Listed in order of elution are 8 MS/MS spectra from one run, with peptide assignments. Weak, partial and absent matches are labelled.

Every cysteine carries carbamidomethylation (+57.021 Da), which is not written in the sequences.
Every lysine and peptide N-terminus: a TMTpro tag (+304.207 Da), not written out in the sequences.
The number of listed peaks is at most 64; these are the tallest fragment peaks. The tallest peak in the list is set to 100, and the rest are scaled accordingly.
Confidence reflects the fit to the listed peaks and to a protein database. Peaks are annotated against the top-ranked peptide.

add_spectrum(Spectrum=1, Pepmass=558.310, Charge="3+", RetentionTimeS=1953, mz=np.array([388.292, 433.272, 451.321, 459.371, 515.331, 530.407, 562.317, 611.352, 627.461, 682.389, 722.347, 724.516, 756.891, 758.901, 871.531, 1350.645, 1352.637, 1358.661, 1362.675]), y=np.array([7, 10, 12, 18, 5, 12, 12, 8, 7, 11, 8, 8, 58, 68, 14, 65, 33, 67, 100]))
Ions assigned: {"y1": 451.321, "b2": 562.317, "y3": 682.389, "b1": 433.272, "b3": 722.347, "y2": 611.352}
Top hit: QECLRACK (fairly high, 90%)
Modifications: only the fixed ones | Molecular formula: C57[13C]14H123N17[15N]4O20S2 | Source protein: Tissue factor pathway inhibitor (TFPI, P10646) | Residues: 261-268 | Species: Homo sapiens | Precursor neutral mass: 1671.908 Da

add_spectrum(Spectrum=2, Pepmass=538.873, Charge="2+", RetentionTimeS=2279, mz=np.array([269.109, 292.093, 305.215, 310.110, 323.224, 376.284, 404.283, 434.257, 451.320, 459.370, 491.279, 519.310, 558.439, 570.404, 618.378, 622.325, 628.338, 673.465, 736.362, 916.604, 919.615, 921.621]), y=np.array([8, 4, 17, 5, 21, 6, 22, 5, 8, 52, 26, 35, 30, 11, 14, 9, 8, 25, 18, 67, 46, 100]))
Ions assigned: nothing assigned
Top hit: none found
Precursor neutral mass: 1075.731 Da

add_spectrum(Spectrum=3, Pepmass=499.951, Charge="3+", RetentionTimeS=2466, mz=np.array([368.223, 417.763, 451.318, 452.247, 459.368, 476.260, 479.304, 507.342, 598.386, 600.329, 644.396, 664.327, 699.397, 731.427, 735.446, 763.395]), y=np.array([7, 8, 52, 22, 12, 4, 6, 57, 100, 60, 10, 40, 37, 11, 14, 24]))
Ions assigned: {"y2": 598.386, "b3-CH4SO": 600.329, "y1": 451.318, "b3": 664.327, "b4-CH4SO": 699.397, "b4": 763.395, "b1": 452.247, "y3": 735.446, "y4^2+": 417.763, "y3^2+": 368.223}
Top hit: M[Oxidation]PDVHFK (high, 99%)
Modifications: oxidation on M1 | Molecular formula: C56[13C]14H110N12[15N]4O17S | Source protein: Neuroblast differentiation-associated protein AHNAK (AHNAK, Q09666) | Residues: 4509-4515 | Species: Homo sapiens | Precursor neutral mass: 1496.831 Da

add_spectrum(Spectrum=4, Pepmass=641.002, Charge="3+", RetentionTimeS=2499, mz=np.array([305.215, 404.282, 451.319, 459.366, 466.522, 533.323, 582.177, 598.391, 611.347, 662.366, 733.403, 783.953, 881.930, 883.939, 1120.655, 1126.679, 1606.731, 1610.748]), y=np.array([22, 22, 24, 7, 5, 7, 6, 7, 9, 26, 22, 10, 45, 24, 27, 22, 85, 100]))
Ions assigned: {"b3": 662.366, "y1": 451.319, "b1": 404.282, "tag ion": 305.215, "b4": 733.403, "y2": 611.347, "b2": 533.323}
Top hit: VEEAFNCRCK (high, 98%)
Modifications: only the fixed ones | Molecular formula: C69[13C]14H135N19[15N]4O24S2 | Source protein: Thimet oligopeptidase (THOP1, P52888) | Residues: 240-249 | Species: Homo sapiens | Precursor neutral mass: 1919.984 Da

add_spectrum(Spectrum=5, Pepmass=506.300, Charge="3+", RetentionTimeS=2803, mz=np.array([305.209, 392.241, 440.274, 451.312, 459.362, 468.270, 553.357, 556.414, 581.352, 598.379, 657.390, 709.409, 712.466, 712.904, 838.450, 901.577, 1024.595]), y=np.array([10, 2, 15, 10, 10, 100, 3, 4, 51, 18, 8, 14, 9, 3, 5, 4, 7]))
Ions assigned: {"b1": 468.270, "b2": 581.352, "a1": 440.274, "b3": 709.409, "tag ion": 305.209, "y1": 451.312, "b4": 838.450, "a2": 553.357}
Top hit: YLQELDK (high, 98%)
Modifications: only the fixed ones | Molecular formula: C57[13C]14H115N11[15N]4O20 | Precursor neutral mass: 1515.878 Da

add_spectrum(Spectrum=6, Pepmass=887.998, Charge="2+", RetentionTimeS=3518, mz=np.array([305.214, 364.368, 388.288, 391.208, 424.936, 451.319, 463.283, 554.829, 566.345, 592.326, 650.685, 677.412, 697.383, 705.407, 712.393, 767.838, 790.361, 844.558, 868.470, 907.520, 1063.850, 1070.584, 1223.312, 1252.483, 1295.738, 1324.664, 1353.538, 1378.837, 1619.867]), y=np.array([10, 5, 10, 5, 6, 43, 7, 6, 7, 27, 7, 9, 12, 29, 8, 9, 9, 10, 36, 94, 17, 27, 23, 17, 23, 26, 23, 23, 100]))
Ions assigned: {"y5": 907.520, "y1": 451.319, "b5": 868.470, "b4": 705.407, "b3": 592.326, "y6": 1070.584, "b9": 1324.664, "y3": 697.383, "tag ion": 305.214, "a4": 677.412, "y2": 566.345, "b2": 463.283}
Top hit: SAEIYPIMDK (high, 99%)
Modifications: only the fixed ones | Molecular formula: C68[13C]14H133N13[15N]4O23S | Source protein: Caspase-1 (CASP1, P29466) | Residues: 149-158 | Species: Homo sapiens | Precursor neutral mass: 1773.981 Da

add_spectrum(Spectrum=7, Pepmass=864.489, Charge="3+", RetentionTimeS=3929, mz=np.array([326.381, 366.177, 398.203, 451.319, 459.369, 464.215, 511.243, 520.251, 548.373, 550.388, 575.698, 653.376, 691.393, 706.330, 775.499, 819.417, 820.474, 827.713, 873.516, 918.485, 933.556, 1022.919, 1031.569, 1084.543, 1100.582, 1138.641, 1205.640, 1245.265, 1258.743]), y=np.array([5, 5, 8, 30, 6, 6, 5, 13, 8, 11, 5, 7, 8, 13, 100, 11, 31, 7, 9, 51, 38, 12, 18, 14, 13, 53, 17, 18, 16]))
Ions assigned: {"y4": 775.499, "b6": 918.485, "y1": 451.319, "b7": 1031.569, "b9": 1205.640, "b8-H2O": 1100.582, "b4": 706.330, "y2": 550.388, "b5": 819.417, "int PSNV": 398.203}
Top hit: DNGDLVLSSPSNVTLPQVK (fairly high, 90%)
Modifications: only the fixed ones | Molecular formula: C101[13C]14H193N25[15N]4O37 | Source protein: Glucocorticoid receptor (NR3C1, P04150) | Residues: 259-277 | Species: Homo sapiens | Precursor neutral mass: 2590.445 Da

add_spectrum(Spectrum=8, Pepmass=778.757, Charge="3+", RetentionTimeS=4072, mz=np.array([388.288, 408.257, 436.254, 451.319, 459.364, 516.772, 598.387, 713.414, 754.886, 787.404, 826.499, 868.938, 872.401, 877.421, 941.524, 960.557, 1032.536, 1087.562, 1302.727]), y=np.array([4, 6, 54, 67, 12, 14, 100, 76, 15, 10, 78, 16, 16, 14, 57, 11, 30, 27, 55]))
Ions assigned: {"y2": 598.387, "y4": 826.499, "y3": 713.414, "y1": 451.319, "y5": 941.524, "y8": 1302.727, "b6": 1032.536, "b12^2+": 868.938, "b10^2+": 754.886, "b6^2+": 516.772, "b4-NH3": 787.404}
Top hit: NNRDLDFTIDLDFK (fairly high, 90%)
Modifications: only the fixed ones | Molecular formula: C92[13C]14H166N22[15N]4O32 | Source protein: Protein arginine N-methyltransferase 1 (PRMT1, Q99873) | Residues: 343-356 | Species: Homo sapiens | Precursor neutral mass: 2333.249 Da

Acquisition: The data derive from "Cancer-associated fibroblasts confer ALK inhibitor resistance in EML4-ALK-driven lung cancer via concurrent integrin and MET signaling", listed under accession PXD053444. Sample origin: Homo sapiens. Conditions of this sample: run type: fraction series; extract: whole proteome (no phospho-enrichment); tmt channels: vehicle (DMSO) or ALK inhibitor (AL1), monoculture or coculture with fibroblasts, 4 replicates each; fraction: 15. enzyme=trypsin. Instrument used: Q Exactive.